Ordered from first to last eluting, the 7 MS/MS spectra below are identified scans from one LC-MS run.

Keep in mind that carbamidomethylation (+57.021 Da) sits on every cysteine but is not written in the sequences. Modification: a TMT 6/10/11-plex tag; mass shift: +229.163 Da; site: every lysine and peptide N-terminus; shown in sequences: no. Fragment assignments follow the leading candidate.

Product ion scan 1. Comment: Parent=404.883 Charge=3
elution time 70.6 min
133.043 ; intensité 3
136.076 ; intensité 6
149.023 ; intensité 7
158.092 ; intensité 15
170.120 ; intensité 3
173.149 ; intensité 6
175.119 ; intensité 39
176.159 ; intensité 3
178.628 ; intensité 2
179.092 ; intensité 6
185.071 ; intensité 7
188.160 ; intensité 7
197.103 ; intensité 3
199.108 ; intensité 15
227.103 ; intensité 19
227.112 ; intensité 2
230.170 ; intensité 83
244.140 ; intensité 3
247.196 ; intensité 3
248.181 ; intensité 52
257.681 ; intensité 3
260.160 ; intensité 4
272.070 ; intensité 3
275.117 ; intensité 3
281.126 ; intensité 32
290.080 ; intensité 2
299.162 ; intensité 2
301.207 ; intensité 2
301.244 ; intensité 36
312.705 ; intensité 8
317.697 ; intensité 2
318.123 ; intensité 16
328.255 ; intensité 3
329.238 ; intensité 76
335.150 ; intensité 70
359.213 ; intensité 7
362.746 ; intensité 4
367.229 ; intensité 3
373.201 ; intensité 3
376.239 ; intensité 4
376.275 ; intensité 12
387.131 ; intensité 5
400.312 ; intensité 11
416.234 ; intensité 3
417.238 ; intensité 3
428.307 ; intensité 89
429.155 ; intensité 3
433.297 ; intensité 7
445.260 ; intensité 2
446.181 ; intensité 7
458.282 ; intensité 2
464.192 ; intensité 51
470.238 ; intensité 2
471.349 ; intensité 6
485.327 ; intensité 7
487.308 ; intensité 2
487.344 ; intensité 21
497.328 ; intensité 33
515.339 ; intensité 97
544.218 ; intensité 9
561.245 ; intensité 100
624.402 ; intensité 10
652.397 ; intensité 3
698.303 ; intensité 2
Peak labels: imm. C(cam) (133.04) | y1-NH3 (158.09) | y1 (175.12) | internal PE-CO (199.11) | internal PE (227.10) | cleaved tag (230.17) | internal EC-H2O (272.07) | y4++ (281.13) | internal EC (290.08) | a1 (301.24) | b4-H2O++ (317.70) | y2-NH3 (318.12) | b1 (329.24) | y2 (335.15) | internal PEC (387.13) | a2 (400.31) | b2 (428.31) | y3-H2O (446.18) | y3 (464.19) | a3 (487.34) | b3-H2O (497.33) | b3 (515.34) | y4-NH3 (544.22) | y4 (561.25) | a4 (624.40) | b4 (652.40) | y5 (698.30)
Suggested sequence: VVSHPECR
How sure: 0.99
Could also be: none
Calculated mass: 1211.6284 Da | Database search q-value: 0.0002 | Protein's organism: Homo sapiens

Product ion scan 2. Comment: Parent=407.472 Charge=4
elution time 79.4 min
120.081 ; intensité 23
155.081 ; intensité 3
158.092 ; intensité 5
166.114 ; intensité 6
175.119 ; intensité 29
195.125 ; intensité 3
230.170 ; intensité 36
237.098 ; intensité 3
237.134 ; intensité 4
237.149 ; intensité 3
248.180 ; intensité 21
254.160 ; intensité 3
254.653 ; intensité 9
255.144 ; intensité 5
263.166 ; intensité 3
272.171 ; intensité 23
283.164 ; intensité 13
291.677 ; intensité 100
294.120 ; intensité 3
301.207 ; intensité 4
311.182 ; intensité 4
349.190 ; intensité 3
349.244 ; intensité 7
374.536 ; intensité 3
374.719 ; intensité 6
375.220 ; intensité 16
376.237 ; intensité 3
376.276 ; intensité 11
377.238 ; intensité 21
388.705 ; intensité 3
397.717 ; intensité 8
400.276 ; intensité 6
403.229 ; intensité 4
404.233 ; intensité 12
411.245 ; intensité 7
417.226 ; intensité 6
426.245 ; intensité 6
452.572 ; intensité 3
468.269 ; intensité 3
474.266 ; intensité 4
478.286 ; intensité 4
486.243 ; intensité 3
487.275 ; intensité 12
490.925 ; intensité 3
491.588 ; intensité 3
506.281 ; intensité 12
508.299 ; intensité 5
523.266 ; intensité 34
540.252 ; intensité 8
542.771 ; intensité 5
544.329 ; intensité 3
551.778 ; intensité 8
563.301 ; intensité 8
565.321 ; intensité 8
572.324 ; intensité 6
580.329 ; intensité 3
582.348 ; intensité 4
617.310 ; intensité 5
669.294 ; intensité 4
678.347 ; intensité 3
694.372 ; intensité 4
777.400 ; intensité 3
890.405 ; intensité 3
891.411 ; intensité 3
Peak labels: imm. F (120.08) | internal GP (155.08) | y1-NH3 (158.09) | y1 (175.12) | cleaved tag (230.17) | y2-H2O (254.16) | y4-NH3++ (254.65) | y2-NH3 (255.14) | y4++ (263.17) | y2 (272.17) | y5-NH3++ (283.16) | y5++ (291.68) | internal GPR (311.18) | y6++ (349.19) | a1 (349.24) | y10+++ (374.54) | b1 (377.24) | y7++ (397.72) | y3-NH3 (411.25) | b5++ (417.23) | b10+++ (452.57) | a2 (478.29) | b2 (506.28) | y4-NH3 (508.30) | b7++ (523.27) | b8-H2O++ (542.77) | b8++ (551.78) | b3 (563.30) | y5-NH3 (565.32) | y5 (582.35) | y11-NH3++ (617.31) | b10++ (678.35) | y7-NH3 (777.40)
Suggested sequence: FEGNRPDGPRPR
How sure: 0.99
Could also be: none
Calculated mass: 1625.8589 Da | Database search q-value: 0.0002 | Protein's organism: Homo sapiens

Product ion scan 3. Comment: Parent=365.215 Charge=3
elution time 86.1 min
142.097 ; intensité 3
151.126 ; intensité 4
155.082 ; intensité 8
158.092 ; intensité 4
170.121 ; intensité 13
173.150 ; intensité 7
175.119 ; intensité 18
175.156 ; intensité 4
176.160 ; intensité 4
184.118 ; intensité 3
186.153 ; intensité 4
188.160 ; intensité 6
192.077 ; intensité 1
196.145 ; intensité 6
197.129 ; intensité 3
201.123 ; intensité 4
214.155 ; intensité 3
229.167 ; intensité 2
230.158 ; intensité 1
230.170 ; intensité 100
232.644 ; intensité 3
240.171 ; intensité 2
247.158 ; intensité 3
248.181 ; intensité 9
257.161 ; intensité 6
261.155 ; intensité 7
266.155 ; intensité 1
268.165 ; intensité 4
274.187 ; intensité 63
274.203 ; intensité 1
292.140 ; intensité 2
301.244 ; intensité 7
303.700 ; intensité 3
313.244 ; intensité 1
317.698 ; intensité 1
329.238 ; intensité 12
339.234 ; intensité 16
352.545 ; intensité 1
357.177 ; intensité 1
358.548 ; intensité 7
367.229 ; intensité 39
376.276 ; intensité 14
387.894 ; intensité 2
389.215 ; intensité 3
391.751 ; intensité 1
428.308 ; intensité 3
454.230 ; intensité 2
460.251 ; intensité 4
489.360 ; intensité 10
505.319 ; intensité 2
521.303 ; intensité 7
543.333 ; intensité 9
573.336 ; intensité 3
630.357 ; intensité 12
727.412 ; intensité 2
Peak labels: internal PG (155.08) | y1-NH3 (158.09) | y1 (175.12) | b1++ (184.12) | cleaved tag (230.17) | b2++ (232.64) | y2-NH3 (257.16) | b3++ (261.16) | internal PGL (268.17) | y2 (274.19) | b4++ (317.70) | a1 (339.23) | internal GLAD (357.18) | b1 (367.23) | y3 (389.22) | internal PGLAD (454.23) | y4 (460.25) | b3 (521.30) | y5 (573.34) | y6 (630.36) | y7 (727.41)
Suggested sequence: HPGLADVR
How sure: 0.99
Could also be: none
Calculated mass: 1092.6243 Da | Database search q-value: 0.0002 | Protein's organism: Homo sapiens

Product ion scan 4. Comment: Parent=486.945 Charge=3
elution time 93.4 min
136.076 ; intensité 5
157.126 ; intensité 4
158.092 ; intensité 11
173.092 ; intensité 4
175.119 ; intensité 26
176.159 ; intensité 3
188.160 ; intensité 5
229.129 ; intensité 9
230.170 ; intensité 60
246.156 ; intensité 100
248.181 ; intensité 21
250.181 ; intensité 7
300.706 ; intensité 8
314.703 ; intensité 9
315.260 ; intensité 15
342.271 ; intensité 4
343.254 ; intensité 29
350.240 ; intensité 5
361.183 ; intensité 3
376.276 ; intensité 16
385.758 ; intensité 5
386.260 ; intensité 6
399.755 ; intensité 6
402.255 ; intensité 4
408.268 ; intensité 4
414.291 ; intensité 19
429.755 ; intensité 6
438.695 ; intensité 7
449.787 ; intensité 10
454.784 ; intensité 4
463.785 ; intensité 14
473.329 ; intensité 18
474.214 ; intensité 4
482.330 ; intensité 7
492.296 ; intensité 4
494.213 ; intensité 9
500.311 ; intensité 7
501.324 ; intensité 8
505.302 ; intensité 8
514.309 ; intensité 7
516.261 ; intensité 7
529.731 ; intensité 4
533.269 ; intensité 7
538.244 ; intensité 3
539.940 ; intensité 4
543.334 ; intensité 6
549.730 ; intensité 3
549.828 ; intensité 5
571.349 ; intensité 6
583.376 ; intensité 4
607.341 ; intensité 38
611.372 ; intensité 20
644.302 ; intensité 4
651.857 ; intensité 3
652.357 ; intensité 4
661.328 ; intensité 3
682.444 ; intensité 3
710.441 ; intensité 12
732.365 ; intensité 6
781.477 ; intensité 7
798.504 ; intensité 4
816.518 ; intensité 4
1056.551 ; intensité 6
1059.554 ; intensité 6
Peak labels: y1-NH3 (158.09) | internal TA (173.09) | y1 (175.12) | y2-NH3 (229.13) | cleaved tag (230.17) | y2 (246.16) | b2++ (250.18) | b3++ (314.70) | a1 (315.26) | b1 (343.25) | y3 (361.18) | b5++ (399.76) | b6-H2O++ (454.78) | b6++ (463.79) | b2-NH3 (482.33) | b7-H2O++ (505.30) | b7++ (514.31) | y5 (533.27) | b8++ (549.83) | b9++ (607.34) | b3-NH3 (611.37) | y6-NH3 (644.30) | y6 (661.33) | b4-NH3 (710.44) | y7 (732.37) | b5-NH3 (781.48) | b5 (798.50)
Suggested sequence: IREVAQTADAR
How sure: 0.99
Could also be: none
Calculated mass: 1457.8153 Da | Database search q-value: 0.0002 | Protein's organism: Homo sapiens

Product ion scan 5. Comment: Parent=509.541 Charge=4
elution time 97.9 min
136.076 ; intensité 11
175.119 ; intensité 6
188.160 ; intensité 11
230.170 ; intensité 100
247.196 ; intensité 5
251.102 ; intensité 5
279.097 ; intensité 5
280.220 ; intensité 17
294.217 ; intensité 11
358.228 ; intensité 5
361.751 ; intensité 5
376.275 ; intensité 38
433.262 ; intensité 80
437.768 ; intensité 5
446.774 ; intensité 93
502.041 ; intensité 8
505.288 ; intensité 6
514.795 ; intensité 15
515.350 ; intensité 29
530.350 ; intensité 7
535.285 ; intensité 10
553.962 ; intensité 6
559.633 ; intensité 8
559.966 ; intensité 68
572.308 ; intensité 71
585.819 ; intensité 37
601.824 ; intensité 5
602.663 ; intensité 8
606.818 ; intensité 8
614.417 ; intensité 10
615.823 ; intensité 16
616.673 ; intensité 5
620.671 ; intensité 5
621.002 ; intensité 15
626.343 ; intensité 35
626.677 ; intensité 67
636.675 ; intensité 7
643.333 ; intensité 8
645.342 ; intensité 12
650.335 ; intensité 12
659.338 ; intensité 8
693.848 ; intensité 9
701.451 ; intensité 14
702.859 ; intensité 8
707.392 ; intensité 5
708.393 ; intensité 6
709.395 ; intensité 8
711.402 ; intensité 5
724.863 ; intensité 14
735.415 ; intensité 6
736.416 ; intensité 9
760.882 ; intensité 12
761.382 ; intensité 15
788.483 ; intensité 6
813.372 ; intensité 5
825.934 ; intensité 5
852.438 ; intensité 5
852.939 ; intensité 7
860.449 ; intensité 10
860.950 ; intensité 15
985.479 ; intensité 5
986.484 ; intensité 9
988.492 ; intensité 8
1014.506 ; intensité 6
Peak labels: imm. Y (136.08) | cleaved tag (230.17) | internal YD-CO (251.10) | internal YD (279.10) | b1++ (294.22) | y1 (376.28) | b3++ (433.26) | y6-H2O++ (437.77) | y6++ (446.77) | precursor-NH3++++ (505.29) | b4++ (514.80) | y2-NH3 (515.35) | b10+++ (553.96) | b5++ (572.31) | y8++ (585.82) | b6-H2O++ (606.82) | y3-NH3 (614.42) | b6++ (615.82) | y9++ (643.33) | b7-H2O++ (650.34) | b7++ (659.34) | b8-H2O++ (693.85) | y4-NH3 (701.45) | b8++ (702.86) | y10++ (724.86) | y5-NH3 (788.48)
Suggested sequence: KYDYDSSSVRK
How sure: 0.99
Could also be: none
Calculated mass: 2034.1354 Da | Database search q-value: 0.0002 | Protein's organism: Homo sapiens

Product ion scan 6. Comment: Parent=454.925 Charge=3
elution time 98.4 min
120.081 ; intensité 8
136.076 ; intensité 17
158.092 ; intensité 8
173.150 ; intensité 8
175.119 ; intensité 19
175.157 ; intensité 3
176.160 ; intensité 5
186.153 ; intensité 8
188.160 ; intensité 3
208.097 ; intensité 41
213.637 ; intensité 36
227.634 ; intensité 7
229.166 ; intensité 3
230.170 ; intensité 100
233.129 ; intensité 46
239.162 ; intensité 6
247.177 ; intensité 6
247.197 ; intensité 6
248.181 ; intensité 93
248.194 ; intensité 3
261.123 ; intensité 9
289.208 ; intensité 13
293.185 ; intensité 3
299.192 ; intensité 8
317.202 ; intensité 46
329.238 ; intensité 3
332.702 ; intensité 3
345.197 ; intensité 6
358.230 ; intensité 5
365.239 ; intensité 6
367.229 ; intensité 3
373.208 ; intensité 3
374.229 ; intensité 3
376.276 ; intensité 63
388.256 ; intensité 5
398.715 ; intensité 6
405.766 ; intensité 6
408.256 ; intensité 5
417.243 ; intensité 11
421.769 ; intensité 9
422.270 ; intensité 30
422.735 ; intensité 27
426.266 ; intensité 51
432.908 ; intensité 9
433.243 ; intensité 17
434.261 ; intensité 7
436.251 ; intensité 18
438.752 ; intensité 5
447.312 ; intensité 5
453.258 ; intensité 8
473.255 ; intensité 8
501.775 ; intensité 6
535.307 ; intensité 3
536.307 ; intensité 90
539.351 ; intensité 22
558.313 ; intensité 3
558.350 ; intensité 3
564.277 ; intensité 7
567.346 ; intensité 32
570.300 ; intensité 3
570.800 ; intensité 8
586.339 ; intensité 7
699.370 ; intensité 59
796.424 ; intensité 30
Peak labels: imm. Y (136.08) | b2++ (227.63) | cleaved tag (230.17) | internal PY-CO (233.13) | internal PY (261.12) | a1 (289.21) | b1 (317.20) | b4++ (332.70) | y1 (376.28) | y4++ (398.72) | a2 (426.27) | b2-H2O (436.25) | y2 (536.31) | a3 (539.35) | b3 (567.35) | y3 (699.37) | y4 (796.42)
Suggested sequence: SHLPYCK
How sure: 0.99
Could also be: none
Calculated mass: 1361.7531 Da | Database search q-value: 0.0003 | Protein's organism: Homo sapiens

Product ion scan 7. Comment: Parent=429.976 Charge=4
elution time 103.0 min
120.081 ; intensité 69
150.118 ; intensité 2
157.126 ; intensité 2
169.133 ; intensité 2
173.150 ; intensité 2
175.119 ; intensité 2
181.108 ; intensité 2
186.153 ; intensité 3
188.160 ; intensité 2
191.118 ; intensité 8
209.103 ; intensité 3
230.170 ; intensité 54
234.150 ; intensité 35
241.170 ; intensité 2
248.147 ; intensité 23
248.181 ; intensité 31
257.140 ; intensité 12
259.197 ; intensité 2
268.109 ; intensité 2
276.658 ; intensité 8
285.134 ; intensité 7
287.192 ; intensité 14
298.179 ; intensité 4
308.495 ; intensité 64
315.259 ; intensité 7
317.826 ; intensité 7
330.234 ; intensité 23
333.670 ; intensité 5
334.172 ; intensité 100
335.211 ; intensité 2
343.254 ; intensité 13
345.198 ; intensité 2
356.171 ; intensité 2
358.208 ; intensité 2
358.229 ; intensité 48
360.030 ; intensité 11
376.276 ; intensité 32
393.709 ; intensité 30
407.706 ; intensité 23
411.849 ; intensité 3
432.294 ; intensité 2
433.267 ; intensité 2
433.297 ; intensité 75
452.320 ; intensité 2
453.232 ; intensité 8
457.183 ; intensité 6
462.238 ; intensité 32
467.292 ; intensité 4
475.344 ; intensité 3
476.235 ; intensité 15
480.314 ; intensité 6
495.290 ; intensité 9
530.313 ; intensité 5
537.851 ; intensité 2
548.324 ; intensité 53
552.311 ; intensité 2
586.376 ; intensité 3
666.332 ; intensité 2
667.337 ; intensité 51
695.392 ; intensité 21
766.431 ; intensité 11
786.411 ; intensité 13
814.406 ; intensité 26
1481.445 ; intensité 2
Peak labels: imm. F (120.08) | internal AH-CO (181.11) | internal AH (209.10) | cleaved tag (230.17) | b3++ (248.15) | internal FH-CO (257.14) | a1 (259.20) | b4++ (276.66) | internal FH (285.13) | b1 (287.19) | b7+++ (317.83) | a2 (330.23) | b5++ (334.17) | internal FHA (356.17) | b2 (358.23) | y1 (376.28) | b6++ (407.71) | y2 (433.30) | internal HGDF (457.18) | a3 (467.29) | b7++ (476.24) | b3 (495.29) | y3-H2O (530.31) | y3 (548.32) | b4 (552.31) | b5 (667.34) | y4 (695.39) | y5 (766.43) | a6 (786.41) | b6 (814.41)
Suggested sequence: GAHGDFHAFDGK
How sure: 0.99
Could also be: none
Calculated mass: 1715.8785 Da | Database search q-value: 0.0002 | Protein's organism: Homo sapiens

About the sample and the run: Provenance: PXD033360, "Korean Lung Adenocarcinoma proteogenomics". Biological source: Homo sapiens. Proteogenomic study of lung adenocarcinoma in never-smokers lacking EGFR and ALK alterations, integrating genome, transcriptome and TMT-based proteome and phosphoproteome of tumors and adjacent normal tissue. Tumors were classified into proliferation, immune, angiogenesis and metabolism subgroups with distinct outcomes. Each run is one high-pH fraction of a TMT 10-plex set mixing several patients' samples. Recorded for this sample: material: lung tissue; clinical group: never-smoker lung adenocarcinoma without EGFR or ALK alteration; extract: tryptic peptides, high-pH reversed-phase fraction, global proteome; fraction: 10. Protein digestion was performed with trypsin. Tandem mass spectra were obtained on Q Exactive by means of HCD fragmentation.